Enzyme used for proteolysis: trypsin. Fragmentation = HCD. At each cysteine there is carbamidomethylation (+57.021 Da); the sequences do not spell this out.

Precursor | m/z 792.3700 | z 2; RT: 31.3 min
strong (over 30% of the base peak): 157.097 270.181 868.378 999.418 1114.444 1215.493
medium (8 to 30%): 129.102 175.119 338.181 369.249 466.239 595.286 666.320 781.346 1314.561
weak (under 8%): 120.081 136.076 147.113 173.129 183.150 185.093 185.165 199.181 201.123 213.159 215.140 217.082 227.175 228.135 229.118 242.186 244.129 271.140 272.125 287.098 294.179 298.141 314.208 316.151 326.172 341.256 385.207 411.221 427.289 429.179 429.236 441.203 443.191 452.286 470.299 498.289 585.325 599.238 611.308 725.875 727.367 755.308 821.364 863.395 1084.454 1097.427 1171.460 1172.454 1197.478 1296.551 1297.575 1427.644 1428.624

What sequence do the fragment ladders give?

A precursor at m/z 792.3700 with charge 2+ means a neutral mass of 1582.725 Da.

y ladder, read from the C-terminal end, beginning with water plus a proton (19.018):
y1 175.119: +156.101 = R
y2 338.181: +163.062 = Y
y3 466.239: +128.058 = Q
y4 595.286: +129.047 = E
y5 666.320: +71.034 = A
y6 781.346: +115.026 = D
y7 868.378: +87.032 = S
y8 999.418: +131.040 = M
y9 1114.444: +115.026 = D
y10 1215.493: +101.049 = T
y11 1314.561: +99.068 = V
y12 1427.644: +113.083 = L/I
Whole peptide (MH+) minus the last y ion: 156.09 = tentatively R, or G + V, order unknown

In the b series, reading runs from the N-terminus and begins at a proton (1.007):
b ion 157.097: +156.090 = tentatively R, or G + V, order unknown
b ion 270.181: +113.084 = L/I
b ion 369.249: +99.068 = V
b ion 470.299: +101.050 = T
b ion 585.325: +115.026 = D

Putting the steps together: (156.090 Da)LVTDMSDAEQYR. This is not a full sequence. Each L may be isoleucine.

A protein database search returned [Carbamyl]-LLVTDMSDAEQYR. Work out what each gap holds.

[Carbamyl]-L weighs 156.090, for the gap of 156.090.
Calculated mass 1582.730 Da; observed 1582.725 Da.

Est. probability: 0.99
Peak identities: y1 +R at 175.119; y2 +Y at 338.181; y3 +Q at 466.239; y4 +E at 595.286; y5 +A at 666.320; y6 +D at 781.346; y7 +S at 868.378; y8 +M at 999.418; y9 +D at 1114.444; y10 +T at 1215.493; y11 +V at 1314.561; y12 +L at 1427.644; b1 +[Carbamyl]-L at 157.097; b2 +L at 270.181; b3 +V at 369.249; b4 +T at 470.299; b5 +D at 585.325; y9-NH3 at 1097.427; y10-H2O at 1197.478; y11-H2O at 1296.551; b4-H2O at 452.286; a1 at 129.102; a2 at 242.186; a3 at 341.256; VT-CO internal at 173.129; LV-CO internal at 185.165; VT internal at 201.123; LV internal at 213.159; TD internal at 217.082; VTD-H2O internal at 298.141; LVT internal at 314.208; VTD internal at 316.151; LVTD internal at 429.236; immonium Y at 136.076